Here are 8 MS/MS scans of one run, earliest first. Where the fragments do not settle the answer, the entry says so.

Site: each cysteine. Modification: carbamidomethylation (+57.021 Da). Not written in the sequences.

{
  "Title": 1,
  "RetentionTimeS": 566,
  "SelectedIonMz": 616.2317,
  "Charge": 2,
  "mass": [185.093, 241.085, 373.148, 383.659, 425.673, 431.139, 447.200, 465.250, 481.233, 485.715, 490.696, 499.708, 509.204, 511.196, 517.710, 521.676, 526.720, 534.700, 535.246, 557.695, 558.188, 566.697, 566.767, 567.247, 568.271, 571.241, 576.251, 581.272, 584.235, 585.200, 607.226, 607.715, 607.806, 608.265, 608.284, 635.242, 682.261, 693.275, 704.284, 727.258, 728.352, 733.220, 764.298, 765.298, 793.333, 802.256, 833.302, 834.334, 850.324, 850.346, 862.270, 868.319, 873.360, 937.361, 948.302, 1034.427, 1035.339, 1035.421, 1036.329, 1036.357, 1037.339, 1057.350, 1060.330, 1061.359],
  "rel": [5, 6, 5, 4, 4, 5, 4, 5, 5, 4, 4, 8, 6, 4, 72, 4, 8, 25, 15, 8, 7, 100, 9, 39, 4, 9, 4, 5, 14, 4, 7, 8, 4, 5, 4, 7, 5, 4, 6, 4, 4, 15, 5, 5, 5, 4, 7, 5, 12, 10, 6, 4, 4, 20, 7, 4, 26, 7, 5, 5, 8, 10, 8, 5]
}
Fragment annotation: y5 at 733.220 | y6^2+ at 431.139 | y7 at 948.302 | y8 at 1035.339 | y9^2+ at 566.697 | b9 at 1057.350 | y5-98 at 635.242 | y7-98 at 850.346 | y7-98^2+ at 425.673 | y8-98 at 937.361 | y9-98 at 1034.427 | y9-98^2+ at 517.710 | y9-64^2+ at 534.700 | y9-18^2+ at 557.695 | y9-17^2+ at 558.188 | b5-18 at 481.233 | b6-98 at 568.271 | prec-98^2+ at 567.247 | prec-64^2+ at 584.235 | prec-18^2+ at 607.226 | prec-17^2+ at 607.715 | internal PS at 185.093
Best match: VPSSQS[Phospho]M[Oxidation]EDR [high, 99%]
Species: Homo sapiens

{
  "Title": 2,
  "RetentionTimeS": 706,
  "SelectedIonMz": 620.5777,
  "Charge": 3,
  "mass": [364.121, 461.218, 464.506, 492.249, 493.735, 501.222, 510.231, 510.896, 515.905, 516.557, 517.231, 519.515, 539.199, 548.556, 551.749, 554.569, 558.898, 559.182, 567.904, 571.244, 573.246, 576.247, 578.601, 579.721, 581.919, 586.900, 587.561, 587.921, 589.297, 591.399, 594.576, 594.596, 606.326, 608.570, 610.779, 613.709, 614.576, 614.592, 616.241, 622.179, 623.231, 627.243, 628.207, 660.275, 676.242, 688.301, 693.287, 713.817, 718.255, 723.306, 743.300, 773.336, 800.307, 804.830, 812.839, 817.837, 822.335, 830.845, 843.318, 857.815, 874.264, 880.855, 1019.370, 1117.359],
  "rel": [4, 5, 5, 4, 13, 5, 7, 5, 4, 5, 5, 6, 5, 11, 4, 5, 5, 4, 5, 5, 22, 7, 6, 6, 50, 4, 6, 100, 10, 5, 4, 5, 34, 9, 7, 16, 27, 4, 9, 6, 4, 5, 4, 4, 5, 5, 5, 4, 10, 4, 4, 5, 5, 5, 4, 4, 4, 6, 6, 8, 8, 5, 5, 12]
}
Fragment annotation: y5 at 606.326 | y8^2+ at 493.735 | y11^2+ at 688.301 | y13^2+ at 822.335 | y13^3+ at 548.556 | y14^3+ at 586.900 | b5 at 622.179 | b7 at 874.264 | b9 at 1117.359 | b9^2+ at 559.182 | b11^2+ at 676.242 | b13^2+ at 800.307 | y4-17 at 492.249 | y5-17 at 589.297 | y10-18^2+ at 610.779 | y13-98^2+ at 773.336 | y14-98^2+ at 830.845 | b9-98 at 1019.370 | b11-98^2+ at 627.243 | b12-17^2+ at 718.255 | prec-98^3+ at 587.921 | prec-18^3+ at 614.576
Best match: TDTS[Phospho]HHDQDHPTFNK [medium, 65%]; alternatively TDT[Phospho]SHHDQDHPTFNK [very low, 30%]
Species: Homo sapiens

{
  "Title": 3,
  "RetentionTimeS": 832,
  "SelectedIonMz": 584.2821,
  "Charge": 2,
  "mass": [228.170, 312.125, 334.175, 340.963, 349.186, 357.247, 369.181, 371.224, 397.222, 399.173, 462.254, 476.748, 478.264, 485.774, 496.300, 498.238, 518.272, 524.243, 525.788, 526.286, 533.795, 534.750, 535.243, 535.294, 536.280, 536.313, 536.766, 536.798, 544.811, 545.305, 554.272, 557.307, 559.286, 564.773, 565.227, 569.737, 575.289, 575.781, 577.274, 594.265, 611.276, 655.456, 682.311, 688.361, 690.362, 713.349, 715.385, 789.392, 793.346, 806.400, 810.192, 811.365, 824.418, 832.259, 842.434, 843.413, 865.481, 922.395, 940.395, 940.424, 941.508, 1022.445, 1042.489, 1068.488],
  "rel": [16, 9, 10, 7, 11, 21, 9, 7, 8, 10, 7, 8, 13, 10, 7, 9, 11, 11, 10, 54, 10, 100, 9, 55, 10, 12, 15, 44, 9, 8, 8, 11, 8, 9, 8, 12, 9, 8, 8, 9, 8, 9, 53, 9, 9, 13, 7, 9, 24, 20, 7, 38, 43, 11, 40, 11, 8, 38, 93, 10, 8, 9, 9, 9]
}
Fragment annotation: y3 at 357.247 | y4 at 524.243 | y5 at 611.276 | y6 at 682.311 | y7 at 811.365 | y8 at 940.395 | y9 at 1068.488 | y9^2+ at 534.750 | b2 at 228.170 | y7-18 at 793.346 | y8-18 at 922.395 | b7-98 at 713.349 | prec-98^2+ at 535.294
Best match: VKEEASS[Phospho]PLK [fairly high, 90%]; alternatively VKEEAS[Phospho]SPLK [very low, 5%]
Species: Homo sapiens

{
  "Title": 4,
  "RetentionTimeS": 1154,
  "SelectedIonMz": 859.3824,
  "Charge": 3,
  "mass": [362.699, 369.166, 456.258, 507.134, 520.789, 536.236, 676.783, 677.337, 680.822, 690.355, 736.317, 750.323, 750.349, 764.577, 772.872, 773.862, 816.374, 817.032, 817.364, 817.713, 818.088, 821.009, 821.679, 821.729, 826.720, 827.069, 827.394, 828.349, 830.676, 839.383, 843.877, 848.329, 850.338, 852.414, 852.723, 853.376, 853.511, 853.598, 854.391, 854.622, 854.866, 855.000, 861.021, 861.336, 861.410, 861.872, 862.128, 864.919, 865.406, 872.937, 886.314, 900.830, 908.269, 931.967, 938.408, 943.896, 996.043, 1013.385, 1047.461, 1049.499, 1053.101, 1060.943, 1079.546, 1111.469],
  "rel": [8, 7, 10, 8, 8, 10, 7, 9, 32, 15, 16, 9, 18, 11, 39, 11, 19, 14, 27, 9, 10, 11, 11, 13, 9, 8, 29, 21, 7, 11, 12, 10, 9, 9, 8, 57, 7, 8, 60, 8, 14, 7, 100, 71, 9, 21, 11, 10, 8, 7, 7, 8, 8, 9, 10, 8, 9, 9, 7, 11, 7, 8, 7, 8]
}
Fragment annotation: y4 at 456.258 | y6 at 690.355 | y13^2+ at 680.822 | y15^2+ at 772.872 | y17^2+ at 864.919 | y23^3+ at 816.374 | b7 at 848.329 | b18^2+ at 943.896 | b20^2+ at 1060.943 | b7-98 at 750.349 | b10-18 at 1111.469 | b13-18^2+ at 676.783 | prec-98^3+ at 826.720 | prec-18^3+ at 853.376
Best match: EPRPNSS[Phospho]PSPSPGQASETPHPRPS [low, 40%]; alternatively EPRPNS[Phospho]SPSPSPGQASETPHPRPS [very low, 15%]

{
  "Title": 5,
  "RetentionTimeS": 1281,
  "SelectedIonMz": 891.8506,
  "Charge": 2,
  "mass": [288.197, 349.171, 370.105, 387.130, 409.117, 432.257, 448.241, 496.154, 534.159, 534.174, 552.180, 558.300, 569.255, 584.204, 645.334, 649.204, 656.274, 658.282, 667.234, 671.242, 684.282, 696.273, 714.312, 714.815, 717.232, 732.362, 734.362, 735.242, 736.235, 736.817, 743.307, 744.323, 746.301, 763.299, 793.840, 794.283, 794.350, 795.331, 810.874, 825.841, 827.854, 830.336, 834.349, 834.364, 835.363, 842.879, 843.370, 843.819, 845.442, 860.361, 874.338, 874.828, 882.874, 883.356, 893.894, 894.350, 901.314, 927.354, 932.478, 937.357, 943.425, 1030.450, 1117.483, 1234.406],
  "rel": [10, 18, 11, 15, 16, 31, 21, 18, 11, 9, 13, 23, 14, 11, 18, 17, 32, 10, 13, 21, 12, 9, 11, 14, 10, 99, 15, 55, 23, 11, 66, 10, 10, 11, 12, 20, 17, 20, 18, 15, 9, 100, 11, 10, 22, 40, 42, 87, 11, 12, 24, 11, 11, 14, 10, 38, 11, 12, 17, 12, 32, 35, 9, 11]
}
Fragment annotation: y4 at 432.257 | y6 at 656.274 | y7 at 743.307 | y8 at 830.336 | y9 at 943.425 | y10 at 1030.450 | y11 at 1117.483 | y14^2+ at 763.299 | b4 at 552.180 | y6-98 at 558.300 | y7-98 at 645.334 | y8-98 at 732.362 | y9-98 at 845.442 | y10-98 at 932.478 | y14-98^2+ at 714.312 | b3-18 at 387.130 | b4-18 at 534.174 | b5-17 at 649.204 | b6-18 at 735.242 | b6-17 at 736.235 | prec-98^2+ at 842.879 | internal M[Oxidation]M[Oxidation]N at 409.117 | internal M[Oxidation]M[Oxidation]NS at 496.154 | y14-98^2+ 13C at 714.815
Best match: EQM[Oxidation]M[Oxidation]NSSISSGS[Phospho]GSLR [fairly high, 85%]; alternatively EQM[Oxidation]M[Oxidation]NSSISSGSGS[Phospho]LR [very low, 10%]
Species: Homo sapiens

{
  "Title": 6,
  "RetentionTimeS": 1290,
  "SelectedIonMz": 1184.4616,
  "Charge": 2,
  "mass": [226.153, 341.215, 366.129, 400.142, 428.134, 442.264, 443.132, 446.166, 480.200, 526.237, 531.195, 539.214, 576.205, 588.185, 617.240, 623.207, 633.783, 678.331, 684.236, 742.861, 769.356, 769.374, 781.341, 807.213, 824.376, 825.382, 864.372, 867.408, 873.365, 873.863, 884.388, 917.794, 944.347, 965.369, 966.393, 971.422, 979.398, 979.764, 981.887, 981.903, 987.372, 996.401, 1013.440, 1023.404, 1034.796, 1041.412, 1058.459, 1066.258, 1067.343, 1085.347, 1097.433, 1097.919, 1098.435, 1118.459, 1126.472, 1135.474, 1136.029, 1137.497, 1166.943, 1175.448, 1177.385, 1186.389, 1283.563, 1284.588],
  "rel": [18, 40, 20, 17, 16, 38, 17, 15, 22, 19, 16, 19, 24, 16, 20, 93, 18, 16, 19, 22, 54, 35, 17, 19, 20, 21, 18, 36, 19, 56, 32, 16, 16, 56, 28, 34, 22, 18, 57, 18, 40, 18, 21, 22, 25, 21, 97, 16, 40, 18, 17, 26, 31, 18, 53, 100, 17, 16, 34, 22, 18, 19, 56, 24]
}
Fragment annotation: y3 at 341.215 | y4 at 442.264 | y7 at 769.374 | y8 at 884.388 | y9 at 971.422 | y10 at 1058.459 | y12 at 1283.563 | y16^2+ at 873.365 | y18^2+ at 981.887 | y21^2+ at 1097.433 | b7 at 623.207 | b11 at 1085.347 | y2-18 at 226.153 | y10-17 at 1041.412 | y12-17^2+ at 633.783 | y16-98^2+ at 824.376 | y16-18^2+ at 864.372 | b11-98 at 987.372 | b11-18 at 1067.343 | prec-98^2+ at 1135.474 | prec-18^2+ at 1175.448
Best match: SSGSSGCPS[Phospho]PTPQSSDPDDTPPK [fairly high, 85%]; alternatively SSGSSGCPSPT[Phospho]PQSSDPDDTPPK [very low, 5%]
Species: Homo sapiens

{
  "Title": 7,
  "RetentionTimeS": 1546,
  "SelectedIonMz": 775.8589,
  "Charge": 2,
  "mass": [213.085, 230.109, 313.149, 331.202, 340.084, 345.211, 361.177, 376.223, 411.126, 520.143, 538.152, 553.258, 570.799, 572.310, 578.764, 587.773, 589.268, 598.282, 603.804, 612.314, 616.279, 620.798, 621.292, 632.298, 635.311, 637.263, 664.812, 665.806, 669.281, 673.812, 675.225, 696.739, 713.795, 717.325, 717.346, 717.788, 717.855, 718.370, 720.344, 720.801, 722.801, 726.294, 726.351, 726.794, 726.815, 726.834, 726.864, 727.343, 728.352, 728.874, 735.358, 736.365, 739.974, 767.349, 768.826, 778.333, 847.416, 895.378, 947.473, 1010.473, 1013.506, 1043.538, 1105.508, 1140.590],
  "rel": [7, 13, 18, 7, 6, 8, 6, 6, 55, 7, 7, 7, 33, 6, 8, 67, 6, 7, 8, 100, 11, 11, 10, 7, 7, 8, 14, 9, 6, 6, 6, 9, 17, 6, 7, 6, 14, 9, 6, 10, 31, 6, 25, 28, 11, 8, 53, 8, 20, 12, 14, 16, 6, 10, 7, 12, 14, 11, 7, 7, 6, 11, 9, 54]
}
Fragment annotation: y3 at 376.223 | y6 at 718.370 | y7 at 847.416 | y9 at 1043.538 | y10 at 1140.590 | y10^2+ at 570.799 | b2 at 230.109 | b3 at 411.126 | y5-17 at 572.310 | y11-98^2+ at 612.314 | b2-17 at 213.085 | b3-98 at 313.149 | b7-98 at 735.358 | prec-98^2+ at 726.864 | prec-17^2+ at 767.349
Best match: TQT[Phospho]PPVEENVTQK [high, 98%]
Species: Homo sapiens

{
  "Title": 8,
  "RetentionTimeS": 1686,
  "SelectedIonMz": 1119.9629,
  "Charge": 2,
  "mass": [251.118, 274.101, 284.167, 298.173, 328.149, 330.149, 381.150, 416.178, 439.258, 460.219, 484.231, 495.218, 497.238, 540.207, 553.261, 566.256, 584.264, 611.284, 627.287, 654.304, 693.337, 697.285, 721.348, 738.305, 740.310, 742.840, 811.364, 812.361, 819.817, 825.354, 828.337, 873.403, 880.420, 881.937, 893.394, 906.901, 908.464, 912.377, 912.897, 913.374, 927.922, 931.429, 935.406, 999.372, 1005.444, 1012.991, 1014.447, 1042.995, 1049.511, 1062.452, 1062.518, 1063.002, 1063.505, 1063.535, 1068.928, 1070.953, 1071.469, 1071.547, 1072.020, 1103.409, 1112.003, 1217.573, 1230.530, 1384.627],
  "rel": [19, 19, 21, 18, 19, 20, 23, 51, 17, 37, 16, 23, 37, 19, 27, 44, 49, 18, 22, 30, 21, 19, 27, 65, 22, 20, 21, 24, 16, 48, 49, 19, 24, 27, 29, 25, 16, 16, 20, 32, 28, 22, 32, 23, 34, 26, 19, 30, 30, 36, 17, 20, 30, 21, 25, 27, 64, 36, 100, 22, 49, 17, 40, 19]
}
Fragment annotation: y6 at 738.305 | y9 at 1103.409 | y14^2+ at 828.337 | y16^2+ at 912.377 | b5 at 416.178 | b7 at 584.264 | y9-98 at 1005.444 | y11-98 at 1230.530 | y14-17^2+ at 819.817 | y17-98^2+ at 906.901 | b6-18 at 495.218 | b7-18 at 566.256 | b10-18 at 893.394 | internal PET at 328.149 | internal PETPQ at 553.261
Best match: EGAASPAPETPQPTS[Phospho]PETS[Phospho]PK [medium, 75%]; alternatively EGAASPAPETPQPT[Phospho]SPETS[Phospho]PK [very low, 10%]
Species: Homo sapiens

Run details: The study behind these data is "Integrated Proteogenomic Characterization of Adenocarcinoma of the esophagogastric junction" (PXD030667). Material from Homo sapiens was analysed. Digest: trypsin. Instrument of acquisition: autoflex.